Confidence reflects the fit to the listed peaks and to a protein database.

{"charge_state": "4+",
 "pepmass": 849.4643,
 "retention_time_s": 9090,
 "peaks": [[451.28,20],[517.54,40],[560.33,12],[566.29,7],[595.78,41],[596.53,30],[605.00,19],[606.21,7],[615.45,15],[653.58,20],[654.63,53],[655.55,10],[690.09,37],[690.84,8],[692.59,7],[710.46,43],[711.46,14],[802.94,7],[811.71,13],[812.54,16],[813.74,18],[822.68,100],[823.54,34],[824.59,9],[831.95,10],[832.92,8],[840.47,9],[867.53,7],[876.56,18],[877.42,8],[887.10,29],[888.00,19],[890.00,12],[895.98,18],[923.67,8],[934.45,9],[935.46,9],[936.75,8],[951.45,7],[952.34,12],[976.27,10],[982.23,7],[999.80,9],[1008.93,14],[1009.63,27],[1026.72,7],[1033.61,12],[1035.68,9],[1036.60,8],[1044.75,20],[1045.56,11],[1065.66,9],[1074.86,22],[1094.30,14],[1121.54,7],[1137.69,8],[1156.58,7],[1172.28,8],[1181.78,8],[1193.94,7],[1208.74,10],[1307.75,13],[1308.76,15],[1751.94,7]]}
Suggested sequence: [TMTpro]-TFLGSILTAVADEEPESTPVPLLGSDK[TMTpro] - 0.99
PTMs: a TMTpro tag on the N-terminus and a TMTpro tag on K27
Molecular formula: C140[13C]14H250N30[15N]4O50
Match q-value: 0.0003
Protein match: Sperm-associated antigen 5 (SPAG5, Q96R06)
Species: Homo sapiens
Measured neutral mass: 3393.828 Da
Stretches of unproven order: T1-I6, L7-T8, P15-T18, P19-V20
Identified fragments: y1 451.28; y7^2+ 517.54; y2 566.29; b9^2+ 605.00; y9^2+ 615.45; y3 653.58; b10^2+ 654.63; b11^2+ 690.09; y4-18 692.59; y4 710.46; y4 13C 711.46; b13-18^2+ 802.94; y13-18^2+ 813.74; y13^2+ 822.68; b14-18^2+ 867.53; b14^2+ 876.56; y14^2+ 887.10; b6 923.67; y6 936.75; y15^2+ 951.45; y16^2+ 1008.93; y7 1033.61; y17-18^2+ 1035.68; y17^2+ 1044.75; b18-18^2+ 1074.86; y18^2+ 1094.30; b8 1137.69; b20^2+ 1181.78; b9 1208.74; b10 1307.75; b14 1751.94

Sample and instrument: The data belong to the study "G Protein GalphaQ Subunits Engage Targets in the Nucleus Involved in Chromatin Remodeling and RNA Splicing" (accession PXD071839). The sample was prepared from Homo sapiens. Conditions of this sample: strain: HEK293A; material: cells; extract: streptavidin pulldown of biotinylated proteins; multiplexed conditions: Galphaq(Q209L)-TurboID, Galphaq(wild type)-TurboID, TurboID-CaaX control. The digesting enzyme was trypsin. Instrument: Orbitrap Fusion, CID. MS2 resolution: low (0.5 m/z tolerance).